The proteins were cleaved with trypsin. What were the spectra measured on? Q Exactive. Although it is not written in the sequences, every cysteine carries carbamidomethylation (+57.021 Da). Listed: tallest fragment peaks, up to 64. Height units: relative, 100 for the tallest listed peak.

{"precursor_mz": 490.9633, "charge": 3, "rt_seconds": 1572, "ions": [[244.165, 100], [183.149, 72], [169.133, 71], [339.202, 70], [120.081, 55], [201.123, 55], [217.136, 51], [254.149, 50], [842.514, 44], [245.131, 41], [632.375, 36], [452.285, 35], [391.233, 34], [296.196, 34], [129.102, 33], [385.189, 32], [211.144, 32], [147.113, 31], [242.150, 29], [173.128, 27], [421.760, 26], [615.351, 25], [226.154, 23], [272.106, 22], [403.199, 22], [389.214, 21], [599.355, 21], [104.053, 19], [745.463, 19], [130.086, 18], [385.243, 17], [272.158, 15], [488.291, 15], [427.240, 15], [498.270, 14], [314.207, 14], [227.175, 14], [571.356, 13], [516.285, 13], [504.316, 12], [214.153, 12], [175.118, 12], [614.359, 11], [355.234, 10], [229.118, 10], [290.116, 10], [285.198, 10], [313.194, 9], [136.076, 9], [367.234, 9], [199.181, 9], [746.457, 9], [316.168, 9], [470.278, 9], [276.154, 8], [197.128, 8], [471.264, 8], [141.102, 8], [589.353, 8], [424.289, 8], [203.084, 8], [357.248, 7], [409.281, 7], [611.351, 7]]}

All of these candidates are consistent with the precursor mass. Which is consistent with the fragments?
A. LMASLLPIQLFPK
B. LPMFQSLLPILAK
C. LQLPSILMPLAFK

Choice A, LMASLLPIQLFPK. b and y ion matches: 12 for A, 2 for B and 4 for C.

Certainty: secure
Fragment annotation: 104.053 imm M, 120.081 imm F, 129.102 y1-18, 130.086 y1-17, 147.113 y1, 173.128 int SL-28, 183.149 int LP-28, 199.181 int LL-28, 201.123 int SL, 203.084 int MA, 211.144 int LP, 214.153 int IQ-28, 217.136 a2, 226.154 y2-18, 227.175 int LL, 242.150 int IQ, 244.165 y2, 245.131 b2, 254.149 int ASL-18, 272.106 int MAS-18, 272.158 int ASL, 290.116 int MAS, 296.196 int SLL-18, 314.207 int SLL, 316.168 b3, 339.202 int PIQ, 355.234 int IQL, 385.189 b4-18, 385.243 int ASLL, 389.214 int QLF, 391.233 y3, 403.199 b4, 421.760 y7(2+), 452.285 int LPIQ, 488.291 a5, 498.270 b5-18, 504.316 y4, 516.285 b5, 599.355 int PIQLF, 611.351 b6-18, 615.351 y5-17, 632.375 y5, 745.463 y6, 842.514 y7